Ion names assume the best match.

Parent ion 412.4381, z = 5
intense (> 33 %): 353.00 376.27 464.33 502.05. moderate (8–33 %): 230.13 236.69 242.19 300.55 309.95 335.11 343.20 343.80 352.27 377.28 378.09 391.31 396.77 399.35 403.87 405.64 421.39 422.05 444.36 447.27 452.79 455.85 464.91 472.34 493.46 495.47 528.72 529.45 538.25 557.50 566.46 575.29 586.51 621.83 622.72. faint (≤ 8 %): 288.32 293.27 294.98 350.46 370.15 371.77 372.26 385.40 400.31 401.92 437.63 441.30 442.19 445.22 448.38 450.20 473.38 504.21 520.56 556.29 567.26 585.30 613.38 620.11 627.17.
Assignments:
236.69 b2++
376.27 y1
377.28 y1 isotope
444.36 a2 or y6++
447.27 y2
448.38 y2 isotope
464.33 b6++
472.34 b2
473.38 b2 isotope
502.05 y7++
528.72 b7++
566.46 y8++
575.29 y3
585.30 b3
586.51 b8++
621.83 b9++
First choice: NK[TMT6plex]LNDLEDALQQAK[TMT6plex] (0.99)
Modified residues: a TMT 6/10/11-plex tag on K2 and a TMT 6/10/11-plex tag on K14
Calculated mass: 2057.1523 Da
Precursor mass error: +0.9 ppm
Matched intensity: 44%
Protein match: Keratin, type II cytoskeletal 1 (KRT1, P04264)
Residues: 442-455

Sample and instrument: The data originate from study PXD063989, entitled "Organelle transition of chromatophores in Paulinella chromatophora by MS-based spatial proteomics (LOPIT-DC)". The specimen is from Paulinella chromatophora. Sample conditions: material: cells; channels: 10 differential centrifugation fractions plus whole cell lysate. Cleavage enzyme: trypsin. How were the spectra acquired? On Orbitrap Fusion Lumos, using CID. Fragment masses are of low resolution, good to about 0.5 m/z.